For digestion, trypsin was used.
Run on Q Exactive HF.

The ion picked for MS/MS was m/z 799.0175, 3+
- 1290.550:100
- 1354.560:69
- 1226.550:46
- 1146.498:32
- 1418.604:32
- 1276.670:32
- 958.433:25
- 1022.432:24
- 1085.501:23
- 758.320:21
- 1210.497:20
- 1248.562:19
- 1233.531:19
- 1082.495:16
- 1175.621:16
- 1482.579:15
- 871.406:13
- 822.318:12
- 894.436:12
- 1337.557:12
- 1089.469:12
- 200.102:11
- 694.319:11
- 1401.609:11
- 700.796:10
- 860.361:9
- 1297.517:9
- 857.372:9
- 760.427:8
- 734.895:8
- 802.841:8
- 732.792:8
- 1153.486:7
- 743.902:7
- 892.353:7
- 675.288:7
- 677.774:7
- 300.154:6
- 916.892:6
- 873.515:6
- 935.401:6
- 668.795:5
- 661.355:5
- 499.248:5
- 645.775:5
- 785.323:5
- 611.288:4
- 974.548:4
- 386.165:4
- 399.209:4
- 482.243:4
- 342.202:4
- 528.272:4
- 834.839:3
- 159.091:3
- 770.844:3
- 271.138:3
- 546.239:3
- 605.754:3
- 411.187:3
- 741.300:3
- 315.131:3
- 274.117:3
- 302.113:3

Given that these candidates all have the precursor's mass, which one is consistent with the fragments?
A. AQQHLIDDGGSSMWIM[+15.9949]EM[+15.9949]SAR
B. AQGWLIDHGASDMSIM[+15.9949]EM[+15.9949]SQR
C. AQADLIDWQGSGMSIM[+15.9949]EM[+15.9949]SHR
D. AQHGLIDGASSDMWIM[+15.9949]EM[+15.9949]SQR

AQADLIDWQGSGMSIM[+15.9949]EM[+15.9949]SHR, labeled C. Matched b and y ions by option: 2 for A, 1 for B, 18 for C and 1 for D.

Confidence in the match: near certain, 99%
Assignments:
mz,ion
1290.550,y(12)-CH4SO
1354.560,y(12)
1146.498,y(10)-CH4SO
1418.604,y(13)-CH4SO
958.433,y(8)-CH4SO
1022.432,y(8)
758.320,y(6)-CH4SO
1210.497,y(10)
1233.531,y(11)-CH4SO
1482.579,y(13)
871.406,y(7)-CH4SO
822.318,y(6)
1089.469,y(19)-H2O²⁺
200.102,b(2)
860.361,y(15)-CH4SO²⁺
1297.517,y(11)
802.841,y(14)-CH4SO²⁺
732.792,y(13)-H2O²⁺
1153.486,y(9)
892.353,y(15)²⁺
675.288,y(5)
677.774,y(12)²⁺
300.154,int. ADL
935.401,y(7)
499.248,b(5)
645.775,y(12)-CH4SO²⁺
611.288,y(5)-CH4SO
386.165,b(4)
399.209,y(3)
482.243,y(4)-CH4SO
342.202,int. DLI
834.839,y(14)²⁺
159.091,Imm-W
271.138,b(3)
546.239,y(4)
605.754,y(10)²⁺
315.131,int. QAD